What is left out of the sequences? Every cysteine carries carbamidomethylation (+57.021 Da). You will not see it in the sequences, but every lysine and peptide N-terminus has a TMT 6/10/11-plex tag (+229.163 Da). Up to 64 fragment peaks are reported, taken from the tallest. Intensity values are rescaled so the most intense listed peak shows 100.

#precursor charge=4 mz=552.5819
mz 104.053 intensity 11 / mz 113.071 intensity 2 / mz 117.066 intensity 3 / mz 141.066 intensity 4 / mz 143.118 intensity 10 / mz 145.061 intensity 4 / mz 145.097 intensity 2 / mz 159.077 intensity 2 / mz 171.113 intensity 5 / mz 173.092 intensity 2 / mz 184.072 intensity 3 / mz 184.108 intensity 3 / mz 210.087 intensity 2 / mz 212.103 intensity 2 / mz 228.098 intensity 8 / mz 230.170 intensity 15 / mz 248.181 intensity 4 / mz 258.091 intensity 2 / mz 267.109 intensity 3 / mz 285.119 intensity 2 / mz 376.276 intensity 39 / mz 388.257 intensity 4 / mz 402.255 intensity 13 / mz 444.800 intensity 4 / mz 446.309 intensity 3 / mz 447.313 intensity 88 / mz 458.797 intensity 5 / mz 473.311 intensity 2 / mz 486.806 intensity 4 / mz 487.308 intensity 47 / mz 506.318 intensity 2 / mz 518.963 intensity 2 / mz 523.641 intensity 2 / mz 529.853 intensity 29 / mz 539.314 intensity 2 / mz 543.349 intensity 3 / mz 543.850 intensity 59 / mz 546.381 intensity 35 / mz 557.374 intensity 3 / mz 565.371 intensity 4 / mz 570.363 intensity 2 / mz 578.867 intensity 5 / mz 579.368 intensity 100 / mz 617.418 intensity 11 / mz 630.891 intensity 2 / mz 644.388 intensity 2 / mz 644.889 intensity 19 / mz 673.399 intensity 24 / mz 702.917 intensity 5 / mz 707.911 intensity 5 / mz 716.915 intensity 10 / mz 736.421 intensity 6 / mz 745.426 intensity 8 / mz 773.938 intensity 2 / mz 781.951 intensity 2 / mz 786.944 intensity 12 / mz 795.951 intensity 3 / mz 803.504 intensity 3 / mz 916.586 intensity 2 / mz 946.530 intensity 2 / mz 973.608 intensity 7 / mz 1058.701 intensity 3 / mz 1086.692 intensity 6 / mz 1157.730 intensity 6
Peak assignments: 376.276 = y1 +K; 447.313 = y2 +A; 546.381 = y3 +V; 617.418 = y4 +A; 803.504 = b3 +KSE; 402.255 = b3 2+; 916.586 = b4 +I; 458.797 = b4 2+; 973.608 = b5 +G; 487.308 = b5 2+; 1086.692 = b6 +I; 543.850 = b6 2+; 1157.730 = b7 +A; 579.368 = b7 2+; 644.889 = b8 2+ +M; 673.399 = b9 2+ +G; 716.915 = b10 2+ +S; 745.426 = b11 2+ +G; 795.951 = b12 2+ +T; 570.363 = b7-H2O 2+; 707.911 = b10-H2O 2+; 736.421 = b11-H2O 2+; 786.944 = b12-H2O 2+; 1058.701 = a6; 117.066 = internal-GS-CO; 141.066 = internal-GT-H2O; 143.118 = internal-IG-CO; 145.061 = internal-GS; 145.097 = internal-TA-CO; 159.077 = internal-GT; 171.113 = internal-IG; 173.092 = internal-TA; 104.053 = imm M; 230.170 = intact tag
Peptide call: KSEIGIAMGSGTAVAK
Chance of being right: 0.99
Other candidates: none
PTMs: only the fixed ones; Mass error: +1.0 ppm; Bonds covered: 13 of 15; Source protein: Sarcoplasmic/endoplasmic reticulum calcium ATPase 2 (Atp2a2, O55143); Neutral mass: 2206.298 Da

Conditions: Organism of origin: Mus musculus. Conditions of this sample: strain: C57BL/6J; material: heart left ventricle. Digested with trypsin. The fragmentation method was HCD, and the measurements were made on Q Exactive.